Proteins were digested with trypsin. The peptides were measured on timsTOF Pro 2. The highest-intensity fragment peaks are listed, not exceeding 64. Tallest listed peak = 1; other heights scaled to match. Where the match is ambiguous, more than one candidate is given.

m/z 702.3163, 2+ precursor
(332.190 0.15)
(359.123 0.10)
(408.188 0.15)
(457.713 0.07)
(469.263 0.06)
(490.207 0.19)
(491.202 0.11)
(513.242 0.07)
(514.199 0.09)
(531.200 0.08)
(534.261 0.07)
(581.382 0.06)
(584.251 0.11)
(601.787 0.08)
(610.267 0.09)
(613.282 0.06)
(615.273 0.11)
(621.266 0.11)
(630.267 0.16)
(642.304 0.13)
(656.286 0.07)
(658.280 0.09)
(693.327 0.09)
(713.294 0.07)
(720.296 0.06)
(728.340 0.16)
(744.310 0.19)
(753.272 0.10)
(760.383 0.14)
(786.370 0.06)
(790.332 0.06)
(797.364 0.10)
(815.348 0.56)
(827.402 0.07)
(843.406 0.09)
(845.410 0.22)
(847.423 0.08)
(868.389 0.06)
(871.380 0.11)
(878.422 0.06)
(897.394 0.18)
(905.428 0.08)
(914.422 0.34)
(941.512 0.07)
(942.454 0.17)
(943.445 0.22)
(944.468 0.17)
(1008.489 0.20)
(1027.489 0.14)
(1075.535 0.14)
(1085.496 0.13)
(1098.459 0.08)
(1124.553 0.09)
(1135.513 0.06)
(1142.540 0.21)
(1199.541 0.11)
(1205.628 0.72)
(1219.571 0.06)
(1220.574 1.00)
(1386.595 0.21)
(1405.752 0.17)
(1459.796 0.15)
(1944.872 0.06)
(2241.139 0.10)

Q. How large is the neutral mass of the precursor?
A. The m/z less the proton mass (1.00728), all multiplied by 2, is 1402.618 Da.

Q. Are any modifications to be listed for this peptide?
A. No.

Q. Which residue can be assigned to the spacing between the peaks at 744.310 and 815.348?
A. Peak-to-peak difference 71.038; matches alanine (A), residue mass 71.037.

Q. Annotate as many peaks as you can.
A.
y5	490.207
y9	845.410
y10 +V	944.468
b7	630.267
b8 +N	744.310
b9 +A	815.348
b10 +V	914.422
b11 +L	1027.489
b12 +D	1142.540
b13 +G	1199.541
y4-H2O	359.123
y7-H2O	642.304
y9-H2O	827.402
b10-NH3	897.394

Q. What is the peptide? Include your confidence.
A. AEGSDVANAVLDGAD (confidence 0.99)

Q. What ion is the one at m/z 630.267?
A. The peak at m/z 630.267 comes from b7, that is, the first 7 residues (AEGSDVA), charge 1+.